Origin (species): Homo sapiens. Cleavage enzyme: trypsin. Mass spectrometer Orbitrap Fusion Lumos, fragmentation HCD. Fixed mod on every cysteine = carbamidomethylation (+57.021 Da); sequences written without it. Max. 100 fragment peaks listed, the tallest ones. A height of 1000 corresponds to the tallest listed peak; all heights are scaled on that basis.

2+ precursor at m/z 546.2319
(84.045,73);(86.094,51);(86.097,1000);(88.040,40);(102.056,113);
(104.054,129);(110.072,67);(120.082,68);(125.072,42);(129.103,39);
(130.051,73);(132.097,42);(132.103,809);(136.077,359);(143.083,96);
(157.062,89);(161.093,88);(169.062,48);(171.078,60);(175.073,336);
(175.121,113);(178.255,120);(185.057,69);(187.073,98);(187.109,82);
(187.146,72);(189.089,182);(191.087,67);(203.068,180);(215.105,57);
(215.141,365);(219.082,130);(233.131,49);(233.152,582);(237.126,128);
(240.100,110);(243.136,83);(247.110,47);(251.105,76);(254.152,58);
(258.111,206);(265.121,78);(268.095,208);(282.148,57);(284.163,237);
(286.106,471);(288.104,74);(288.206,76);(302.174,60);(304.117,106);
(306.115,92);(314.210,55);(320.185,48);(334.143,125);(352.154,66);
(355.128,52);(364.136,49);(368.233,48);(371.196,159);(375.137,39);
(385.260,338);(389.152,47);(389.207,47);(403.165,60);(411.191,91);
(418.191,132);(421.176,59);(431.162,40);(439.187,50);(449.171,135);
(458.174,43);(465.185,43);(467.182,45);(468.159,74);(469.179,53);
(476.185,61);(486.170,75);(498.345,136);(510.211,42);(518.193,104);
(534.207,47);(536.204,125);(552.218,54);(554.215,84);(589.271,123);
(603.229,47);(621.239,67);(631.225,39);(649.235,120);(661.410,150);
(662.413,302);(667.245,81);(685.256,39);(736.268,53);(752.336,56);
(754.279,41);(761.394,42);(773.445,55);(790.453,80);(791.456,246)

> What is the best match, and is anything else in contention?
DSTYSMSSTL (almost certain)

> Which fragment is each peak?
86.097 (immonium L/I), 88.040 (a_1), 104.054 (immonium M), 132.103 (y_1), 136.077 (immonium Y), 161.093 (ST-CO internal), 171.078 (ST-H2O internal), 175.073 (a_2), 185.057 (b_2-H2O), 189.089 (ST internal), 191.087 (SM-CO internal), 203.068 (b_2), 215.141 (y_2-H2O), 219.082 (SM internal), 233.152 (y_2), 237.126 (TY-CO internal), 247.110 (TY-H2O internal), 251.105 (YS internal), 265.121 (TY internal), 286.106 (b_3-H2O), 288.104 (SMS-H2O internal), 302.174 (y_3-H2O), 304.117 (b_3), 306.115 (SMS internal), 320.185 (y_3), 334.143 (STY-H2O internal), 352.154 (STY internal), 389.207 (y_4-H2O), 439.187 (a_4), 449.171 (b_4-H2O), 467.182 (b_4), 469.179 (YSMS internal), 536.204 (b_5-H2O), 554.215 (b_5), 667.245 (b_6-H2O), 685.256 (b_6), 754.279 (b_7-H2O)

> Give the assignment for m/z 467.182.
The ion observed at m/z 467.182 is b_4. It represents the first 4 residues (DSTY), charge 1+.